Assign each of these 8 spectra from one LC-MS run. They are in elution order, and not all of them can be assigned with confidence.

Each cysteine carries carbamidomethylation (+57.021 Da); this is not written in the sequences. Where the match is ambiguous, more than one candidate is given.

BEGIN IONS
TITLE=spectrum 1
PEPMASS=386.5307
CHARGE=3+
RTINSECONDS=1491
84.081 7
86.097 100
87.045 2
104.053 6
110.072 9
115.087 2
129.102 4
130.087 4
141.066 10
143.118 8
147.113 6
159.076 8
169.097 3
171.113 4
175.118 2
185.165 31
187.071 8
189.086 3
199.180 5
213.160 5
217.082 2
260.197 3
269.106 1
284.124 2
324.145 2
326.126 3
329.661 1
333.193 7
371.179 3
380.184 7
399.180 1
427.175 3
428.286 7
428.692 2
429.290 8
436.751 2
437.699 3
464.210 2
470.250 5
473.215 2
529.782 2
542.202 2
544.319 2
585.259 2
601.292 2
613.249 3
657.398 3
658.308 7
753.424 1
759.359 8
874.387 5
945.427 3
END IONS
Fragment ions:
147.113 y1
333.193 y2
470.250 y3
601.292 y4
658.308 y5
329.661 y5^2
759.359 y6
380.184 y6^2
874.387 y7
437.699 y7^2
945.427 y8
473.215 y8^2
213.160 b2
129.102 y1-H2O
130.087 y1-NH3
371.179 y6-H2O^2
428.692 y7-H2O^2
464.210 y8-H2O^2
185.165 a2
141.066 internal TG-H2O
143.118 internal VA-CO
159.076 internal TG
171.113 internal VA
187.071 internal AD
189.086 internal DT-CO
217.082 internal DT
269.106 internal MH
324.145 internal HW
326.126 internal GMH
427.175 internal TGMH
84.081 Imm-K-NH3
86.097 Imm-L/I
104.053 Imm-M
110.072 Imm-H
Top candidate: LVADTGMHWK
Reliability: 99%
Mass error: +0.3 ppm
Stretches of unproven order: L1-V2

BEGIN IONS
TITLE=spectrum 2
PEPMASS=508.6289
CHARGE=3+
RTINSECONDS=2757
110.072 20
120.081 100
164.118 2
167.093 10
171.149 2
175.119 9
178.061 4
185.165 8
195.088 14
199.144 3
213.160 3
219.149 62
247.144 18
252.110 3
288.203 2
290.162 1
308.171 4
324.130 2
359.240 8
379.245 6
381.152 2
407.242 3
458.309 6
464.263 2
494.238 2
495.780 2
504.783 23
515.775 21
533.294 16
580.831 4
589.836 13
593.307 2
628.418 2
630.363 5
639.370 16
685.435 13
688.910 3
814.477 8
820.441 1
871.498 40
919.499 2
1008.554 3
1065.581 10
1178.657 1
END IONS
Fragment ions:
175.119 y1
288.203 y2
359.240 y3
458.309 y4
628.418 y6
685.435 y7
814.477 y8
871.498 y9
1008.554 y10
504.783 y10^2
1065.581 y11
533.294 y11^2
1178.657 y12
589.836 y12^2
639.370 y13^2
688.910 y14^2
247.144 b2
495.780 y10-H2O^2
580.831 y12-H2O^2
630.363 y13-H2O^2
219.149 a2
167.093 internal GH-CO
171.149 internal VV-CO
185.165 internal VL-CO
195.088 internal GH
199.144 internal VV
213.160 internal VL
252.110 internal GHG
308.171 internal LGH
324.130 internal HGE
381.152 internal GHGE
407.242 internal VLGH
110.072 Imm-H
120.081 Imm-F
Top candidate: FVVLGHGEGGLVALR
Reliability: 99%
Mass error: +1.9 ppm
Stretches of unproven order: G10-L11

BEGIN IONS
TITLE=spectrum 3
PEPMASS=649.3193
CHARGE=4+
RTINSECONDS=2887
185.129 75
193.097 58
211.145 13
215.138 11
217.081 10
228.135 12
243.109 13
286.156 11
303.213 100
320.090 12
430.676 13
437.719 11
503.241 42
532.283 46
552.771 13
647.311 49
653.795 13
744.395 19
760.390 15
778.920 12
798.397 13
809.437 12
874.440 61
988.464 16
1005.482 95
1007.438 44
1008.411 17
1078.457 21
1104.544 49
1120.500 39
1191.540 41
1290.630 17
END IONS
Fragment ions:
303.213 y2
532.283 y5
647.311 y6
760.390 y7
874.440 y8
437.719 y8^2
1005.482 y9
503.241 y9^2
1104.544 y10
552.771 y10^2
1290.630 y11
185.129 b2
1191.540 b12
988.464 y9-NH3
228.135 internal NI
286.156 internal WV
Top candidate: IAFTSDRGGGDNIWVMNLDGGDKR
Reliability: 90%
Mass error: +5.3 ppm
Stretches of unproven order: I1-A2, F3-N12, G20-D22, K23-R24

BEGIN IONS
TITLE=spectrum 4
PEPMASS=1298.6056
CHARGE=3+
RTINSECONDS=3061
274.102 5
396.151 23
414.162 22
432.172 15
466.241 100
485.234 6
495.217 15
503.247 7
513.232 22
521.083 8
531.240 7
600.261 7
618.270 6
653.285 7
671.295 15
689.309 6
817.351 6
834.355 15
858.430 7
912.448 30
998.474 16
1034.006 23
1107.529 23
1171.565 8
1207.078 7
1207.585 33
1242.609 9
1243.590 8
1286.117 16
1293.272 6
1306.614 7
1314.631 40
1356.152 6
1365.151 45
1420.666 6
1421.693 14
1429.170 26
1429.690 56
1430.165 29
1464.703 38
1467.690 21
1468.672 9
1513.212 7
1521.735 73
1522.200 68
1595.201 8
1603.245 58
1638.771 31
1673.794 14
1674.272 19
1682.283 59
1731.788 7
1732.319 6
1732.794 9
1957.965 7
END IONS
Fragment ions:
466.241 y4
1467.690 y14
912.448 y17^2
998.474 y19^2
1034.006 y20^2
1107.529 y21^2
1171.565 y22^2
1207.078 y23^2
1242.609 y24^2
1286.117 y25^2
1314.631 y26^2
1365.151 y27^2
1429.170 y28^2
1464.703 y29^2
1521.735 y30^2
1603.245 y31^2
1638.771 y32^2
1682.283 y33^2
1731.788 y34^2
432.172 b5
531.240 b6
618.270 b7
689.309 b8
1356.152 y27-H2O^2
1420.666 y28-NH3^2
1513.212 y30-NH3^2
1673.794 y33-NH3^2
414.162 b5-H2O
513.232 b6-H2O
600.261 b7-H2O
671.295 b8-H2O
834.355 b9-H2O
503.247 a6
274.102 internal GTD
Top candidate: GTGTDVSAYNAQTGSAAQFAGDLSRPGLVSSCSVDGFSR
Reliability: 99%
Mass error: +0.7 ppm
Stretches of unproven order: G1-D5, G21-D22, L23-R25, P26-D35, G36-R39

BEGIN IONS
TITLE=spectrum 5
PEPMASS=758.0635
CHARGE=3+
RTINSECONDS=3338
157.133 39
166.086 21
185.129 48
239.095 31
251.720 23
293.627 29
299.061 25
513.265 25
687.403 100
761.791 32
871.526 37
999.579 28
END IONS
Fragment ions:
687.403 y6
871.526 y8
999.579 y10
185.129 b2
513.265 b6
157.133 a2
Top candidate: ALEAGAVASPDQYGALAAQEVLK
Reliability: 60%
Next best: another sequence or form 40%

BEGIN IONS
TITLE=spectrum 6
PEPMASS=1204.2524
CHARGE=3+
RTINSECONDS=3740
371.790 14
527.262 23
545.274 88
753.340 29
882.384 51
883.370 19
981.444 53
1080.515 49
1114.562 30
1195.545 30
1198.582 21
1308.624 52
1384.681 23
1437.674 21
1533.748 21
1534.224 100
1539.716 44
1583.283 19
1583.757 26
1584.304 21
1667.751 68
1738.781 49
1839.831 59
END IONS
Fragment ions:
753.340 y6
882.384 y7
981.444 y8
1080.515 y9
1195.545 y10
1308.624 y11
1437.674 y12
1667.751 y14
1738.781 y15
1839.831 y16
1198.582 y21^2
1533.748 y28^2
1583.283 y29^2
545.274 b5
1114.562 b11
527.262 b5-H2O
Top candidate: AMDKVGNEGVITVEEAKTAETELDVVEGMQFDR
Reliability: 90%
Mass error: +4.9 ppm
Stretches of unproven order: A1-K4, G6-I11, V13-K17, E20-T21, G28-R33

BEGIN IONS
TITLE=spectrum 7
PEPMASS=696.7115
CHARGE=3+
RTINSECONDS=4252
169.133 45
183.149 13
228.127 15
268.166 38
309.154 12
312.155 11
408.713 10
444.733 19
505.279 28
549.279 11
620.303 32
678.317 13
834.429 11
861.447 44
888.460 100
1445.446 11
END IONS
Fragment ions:
549.279 y4
678.317 y5
888.460 y7
444.733 y7^2
861.447 y15^2
268.166 b3
309.154 internal PPN
312.155 internal PVD
505.279 internal PVPPN
620.303 internal PPNPVD
Top candidate: GLPVPPNPVDLTPLETLCR
Reliability: 90%
Mass error: +2.0 ppm
Stretches of unproven order: G1-P3, P5-T12, P13-L14, T16-R19

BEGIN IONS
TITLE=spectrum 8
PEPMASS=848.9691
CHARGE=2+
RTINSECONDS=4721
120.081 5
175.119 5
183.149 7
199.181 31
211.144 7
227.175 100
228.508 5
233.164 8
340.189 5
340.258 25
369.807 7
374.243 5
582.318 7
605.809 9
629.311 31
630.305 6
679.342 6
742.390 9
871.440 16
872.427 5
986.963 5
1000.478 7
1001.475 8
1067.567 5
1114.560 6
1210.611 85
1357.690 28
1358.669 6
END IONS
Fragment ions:
175.119 y1
629.311 y5
742.390 y6
871.440 y7
1000.478 y8
1210.611 y10
605.809 y10^2
1357.690 y11
679.342 y11^2
227.175 b2
340.258 b3
199.181 a2
183.149 internal PL-CO
211.144 internal PL
340.189 internal PLE
374.243 internal LIF
120.081 Imm-F
1001.475 y8 M+1
Top candidate: ILIFPLEELPEMPR
Reliability: 99%
Mass error: -2.0 ppm
Stretches of unproven order: P5-L6, P10-P13

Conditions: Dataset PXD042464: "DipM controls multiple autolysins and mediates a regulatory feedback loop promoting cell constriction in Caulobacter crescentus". The material is from Caulobacter vibrioides. The sample: strain: NA1000 derivative; material: cells; extract: anti-FLAG co-immunoprecipitation after formaldehyde crosslinking. Proteins were subjected to digestion with trypsin. Acquisition: HCD on Q Exactive Plus.